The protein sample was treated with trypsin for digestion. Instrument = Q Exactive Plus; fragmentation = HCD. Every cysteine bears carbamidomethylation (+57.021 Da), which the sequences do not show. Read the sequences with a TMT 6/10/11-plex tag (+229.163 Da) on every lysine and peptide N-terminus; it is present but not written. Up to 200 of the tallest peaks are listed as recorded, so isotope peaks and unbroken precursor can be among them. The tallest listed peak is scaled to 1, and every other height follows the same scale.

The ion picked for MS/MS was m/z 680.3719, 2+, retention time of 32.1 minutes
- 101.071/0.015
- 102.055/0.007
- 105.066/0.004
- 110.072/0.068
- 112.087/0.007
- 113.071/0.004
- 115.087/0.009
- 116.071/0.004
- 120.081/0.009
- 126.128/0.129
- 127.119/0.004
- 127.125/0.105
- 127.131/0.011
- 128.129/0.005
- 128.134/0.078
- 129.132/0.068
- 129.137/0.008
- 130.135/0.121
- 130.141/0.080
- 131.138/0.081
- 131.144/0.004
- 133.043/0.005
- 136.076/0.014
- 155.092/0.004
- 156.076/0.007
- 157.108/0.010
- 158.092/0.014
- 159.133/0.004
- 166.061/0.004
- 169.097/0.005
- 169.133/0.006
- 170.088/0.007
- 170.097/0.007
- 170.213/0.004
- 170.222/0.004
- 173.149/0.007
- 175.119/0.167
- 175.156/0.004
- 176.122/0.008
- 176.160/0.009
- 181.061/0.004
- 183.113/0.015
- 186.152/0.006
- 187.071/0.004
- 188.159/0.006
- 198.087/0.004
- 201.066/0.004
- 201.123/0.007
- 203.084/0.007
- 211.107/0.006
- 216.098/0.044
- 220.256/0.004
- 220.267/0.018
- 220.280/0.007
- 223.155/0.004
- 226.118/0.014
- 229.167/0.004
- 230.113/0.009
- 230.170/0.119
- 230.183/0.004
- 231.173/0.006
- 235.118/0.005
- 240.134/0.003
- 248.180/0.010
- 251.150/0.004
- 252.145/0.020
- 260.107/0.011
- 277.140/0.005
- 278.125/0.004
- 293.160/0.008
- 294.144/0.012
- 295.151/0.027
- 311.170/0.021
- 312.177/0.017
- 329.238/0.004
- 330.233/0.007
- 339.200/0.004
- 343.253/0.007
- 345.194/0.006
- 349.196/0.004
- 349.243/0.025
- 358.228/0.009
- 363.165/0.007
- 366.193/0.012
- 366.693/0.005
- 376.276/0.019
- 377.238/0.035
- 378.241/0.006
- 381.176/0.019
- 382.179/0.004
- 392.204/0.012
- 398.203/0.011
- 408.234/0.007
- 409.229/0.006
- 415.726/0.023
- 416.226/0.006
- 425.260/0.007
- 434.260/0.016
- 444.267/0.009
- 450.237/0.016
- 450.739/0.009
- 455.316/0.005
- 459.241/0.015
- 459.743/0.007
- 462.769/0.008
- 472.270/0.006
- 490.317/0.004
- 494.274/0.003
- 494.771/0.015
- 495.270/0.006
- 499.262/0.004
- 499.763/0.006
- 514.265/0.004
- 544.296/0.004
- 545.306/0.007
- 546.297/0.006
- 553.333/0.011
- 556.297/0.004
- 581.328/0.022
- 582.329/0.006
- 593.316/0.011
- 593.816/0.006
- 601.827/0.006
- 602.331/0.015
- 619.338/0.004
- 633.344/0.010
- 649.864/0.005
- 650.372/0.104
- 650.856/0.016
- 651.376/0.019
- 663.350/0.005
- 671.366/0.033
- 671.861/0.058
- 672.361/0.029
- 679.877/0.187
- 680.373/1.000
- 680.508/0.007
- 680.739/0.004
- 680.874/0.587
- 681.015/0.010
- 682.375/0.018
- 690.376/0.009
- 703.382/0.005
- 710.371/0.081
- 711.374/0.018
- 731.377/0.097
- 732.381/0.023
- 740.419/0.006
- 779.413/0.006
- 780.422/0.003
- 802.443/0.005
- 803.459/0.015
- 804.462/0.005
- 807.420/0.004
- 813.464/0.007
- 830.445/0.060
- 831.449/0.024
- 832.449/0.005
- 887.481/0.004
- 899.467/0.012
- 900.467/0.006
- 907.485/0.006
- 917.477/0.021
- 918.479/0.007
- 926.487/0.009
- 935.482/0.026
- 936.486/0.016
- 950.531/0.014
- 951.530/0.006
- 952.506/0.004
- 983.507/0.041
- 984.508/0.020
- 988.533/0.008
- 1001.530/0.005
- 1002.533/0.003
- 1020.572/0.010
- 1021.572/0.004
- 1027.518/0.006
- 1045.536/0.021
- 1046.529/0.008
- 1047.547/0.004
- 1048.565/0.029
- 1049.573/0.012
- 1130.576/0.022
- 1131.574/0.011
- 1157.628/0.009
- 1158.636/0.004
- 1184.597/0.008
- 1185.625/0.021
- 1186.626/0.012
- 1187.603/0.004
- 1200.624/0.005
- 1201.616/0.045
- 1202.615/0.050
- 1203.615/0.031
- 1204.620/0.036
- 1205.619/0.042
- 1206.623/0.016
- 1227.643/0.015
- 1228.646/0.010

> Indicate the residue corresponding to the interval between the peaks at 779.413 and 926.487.
Observed 147.074, residue mass 147.068, matched to phenylalanine (F).

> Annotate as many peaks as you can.
m/z 175.119: y1 +R
m/z 425.260: y3 +LH
m/z 650.372: y5 +PQ
m/z 779.413: y6 +E
m/z 926.487: y7 +F
m/z 983.507: y8 +G
m/z 377.238: b1 +F
m/z 434.260: b2 +G
m/z 581.328: b3 +F
m/z 710.371: b4 +E
m/z 807.420: b5 +P
m/z 935.482: b6 +Q
m/z 1048.565: b7 +L
m/z 1185.625: b8 +H
m/z 593.316: b8^2
m/z 157.108: y1-18
m/z 158.092: y1-17
m/z 295.151: y2-17
m/z 408.234: y3-17
m/z 633.344: y5-17
m/z 917.477: b6-18
m/z 349.243: a1
m/z 553.333: a3
m/z 682.375: a4
m/z 907.485: a6
m/z 1020.572: a7
m/z 1157.628: a8
m/z 671.366: prec-18^2
m/z 671.861: prec-17^2
m/z 680.373: prec^2
m/z 223.155: internal LH-28
m/z 226.118: internal PQ
m/z 251.150: internal LH
m/z 339.200: internal PQL
m/z 101.071: Q immonium
m/z 102.055: E immonium
m/z 110.072: H immonium
m/z 112.087: R-17 immonium
m/z 120.081: F immonium
m/z 230.170: tag ion
m/z 126.128: tag reporter
m/z 127.119: tag reporter
m/z 127.125: tag reporter
m/z 127.131: tag reporter
m/z 128.129: tag reporter
m/z 128.134: tag reporter
m/z 129.132: tag reporter
m/z 129.137: tag reporter
m/z 130.135: tag reporter
m/z 130.141: tag reporter
m/z 131.138: tag reporter
m/z 131.144: tag reporter
m/z 176.122: y1 isotope
m/z 231.173: tag ion isotope
m/z 378.241: b1 isotope
m/z 582.329: b3 isotope
m/z 593.816: b8^2 isotope
m/z 651.376: y5 isotope
m/z 672.361: prec-17^2 isotope
m/z 680.874: prec^2 isotope
m/z 711.374: b4 isotope
m/z 780.422: y6 isotope
m/z 918.479: b6-18 isotope
m/z 936.486: b6 isotope
m/z 984.508: y8 isotope
m/z 1021.572: a7 isotope
m/z 1049.573: b7 isotope
m/z 1158.636: a8 isotope
m/z 1186.626: b8 isotope

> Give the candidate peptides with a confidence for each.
{"FGFEPQLHR": "99%"}

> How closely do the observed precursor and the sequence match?
The theoretical value, m/z 680.3722, yields a relative error of -0.4 ppm.

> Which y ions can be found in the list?
y1, y3, y5, y6, y7 and y8.

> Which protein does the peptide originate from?
Radical SAM protein (E8L03_05555, A0ABX6NEE4), residues 266 to 274; it is shared, with other genes numbering 1.